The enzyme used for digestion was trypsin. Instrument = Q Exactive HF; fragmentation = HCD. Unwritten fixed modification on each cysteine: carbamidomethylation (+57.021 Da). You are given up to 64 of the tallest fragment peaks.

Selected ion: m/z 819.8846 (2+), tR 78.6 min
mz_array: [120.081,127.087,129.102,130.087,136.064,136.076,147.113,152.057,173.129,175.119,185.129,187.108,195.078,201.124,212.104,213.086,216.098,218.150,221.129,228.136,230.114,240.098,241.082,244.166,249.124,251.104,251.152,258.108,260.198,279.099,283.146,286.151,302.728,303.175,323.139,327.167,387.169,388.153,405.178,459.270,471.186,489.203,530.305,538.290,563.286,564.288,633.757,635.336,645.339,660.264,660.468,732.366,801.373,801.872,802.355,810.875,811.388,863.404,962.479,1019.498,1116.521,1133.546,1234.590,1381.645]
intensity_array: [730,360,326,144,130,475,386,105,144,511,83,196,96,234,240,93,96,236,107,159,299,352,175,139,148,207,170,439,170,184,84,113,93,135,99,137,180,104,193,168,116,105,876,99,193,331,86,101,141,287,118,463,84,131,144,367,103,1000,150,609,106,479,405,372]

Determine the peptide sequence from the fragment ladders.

In neutral form, the 2+ precursor at m/z 819.8846 has a mass of 1637.755 Da.

y series (read from the C-terminus; start 19.018, water plus a proton):
y1 175.119: +156.101 = R
y2 303.175: +128.056 = Q
y 459.270: +156.095 = possibly R, or G + V
y 530.305: +71.035 = A
y 645.339: +115.034 = D
y 732.366: +87.027 = S
y 863.404: +131.038 = M
y 962.479: +99.075 = V
y 1019.498: +57.019 = G
y 1133.546: +114.048 = N
y 1234.590: +101.044 = T
y 1381.645: +147.055 = F
Last y ion to whole peptide (MH+): 257.12 = possibly A + W, or E + Q

b series, read from the N-terminus, starting from a proton (1.007):
b2 258.108: +257.101 = possibly A + W, or C(+57.02) + P, or E + Q
b3 405.178: +147.070 = F

So far the sequence reads {257.101}FTNGVMSDA{156.095}QR, with masses in place of the unread parts.

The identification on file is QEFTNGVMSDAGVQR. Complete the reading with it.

257.101 = QE (calculated 257.101)
156.095 = GV (calculated 156.090)
The peptide's calculated mass is 1637.747 Da.

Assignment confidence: 99%
Peaks accounted for: 120.081 Imm-F | 175.119 y1+ | 216.098 internal TN | 221.129 internal FT-CO | 228.136 internal VQ | 230.114 a2+ | 240.098 b2-H2O+ | 241.082 b2-NH3+ | 249.124 internal FT | 258.108 b2+ | 286.151 y2-NH3+ | 303.175 y2+ | 387.169 b3-H2O+ | 388.153 b3-NH3+ | 405.178 b3+ | 459.270 y4+ | 489.203 b4-NH3+ | 530.305 y5+ | 645.339 y6+ | 660.264 b6-NH3+ | 732.366 y7+ | 810.875 precursor-H2O++ | 863.404 y8+ | 962.479 y9+ | 1019.498 y10+ | 1116.521 y11-NH3+ | 1133.546 y11+ | 1234.590 y12+ | 1381.645 y13+